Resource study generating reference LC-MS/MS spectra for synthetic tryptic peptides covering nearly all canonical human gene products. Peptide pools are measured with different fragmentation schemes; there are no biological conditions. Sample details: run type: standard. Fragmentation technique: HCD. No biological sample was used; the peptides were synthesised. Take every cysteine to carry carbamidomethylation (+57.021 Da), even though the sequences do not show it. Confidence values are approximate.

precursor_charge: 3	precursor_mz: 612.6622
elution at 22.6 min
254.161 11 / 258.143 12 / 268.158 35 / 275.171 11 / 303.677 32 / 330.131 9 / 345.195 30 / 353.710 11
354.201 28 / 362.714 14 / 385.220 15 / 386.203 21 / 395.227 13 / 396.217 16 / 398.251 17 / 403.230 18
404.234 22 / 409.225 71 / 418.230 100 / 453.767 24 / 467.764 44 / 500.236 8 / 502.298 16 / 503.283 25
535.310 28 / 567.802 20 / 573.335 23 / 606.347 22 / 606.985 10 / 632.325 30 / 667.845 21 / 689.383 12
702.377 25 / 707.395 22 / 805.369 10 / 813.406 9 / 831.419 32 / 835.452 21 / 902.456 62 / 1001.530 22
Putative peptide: RLQHATQVAEEAVQQK, probability 0.99
Modifications: none
Molecular formula: C77H130N26O26
Calculated monoisotopic mass: 1834.9650 Da
Error: -0.1 ppm
Precursor neutral mass: 1834.965 Da
Order not fixed by the main ion series: R1-Q3, Q15-K16
Marked peaks:
258.143 → y2-17
268.158 → b4^2
275.171 → y2
303.677 → b5^2
330.131 → internal AEE
345.195 → b6-18^2
354.201 → b6^2
385.220 → y3-18
386.203 → y3-17
398.251 → b3
403.230 → y3
409.225 → b7-18^2
418.230 → b7^2
467.764 → b8^2
502.298 → y4
503.283 → b9^2
535.310 → b4
567.802 → b10^2
573.335 → y5
606.347 → b5
606.985 → precursor-17^3
632.325 → b11^2
667.845 → b12^2
689.383 → b6-18
702.377 → y6
707.395 → b6
813.406 → y7-18
831.419 → y7
835.452 → b7
902.456 → y8
1001.530 → y9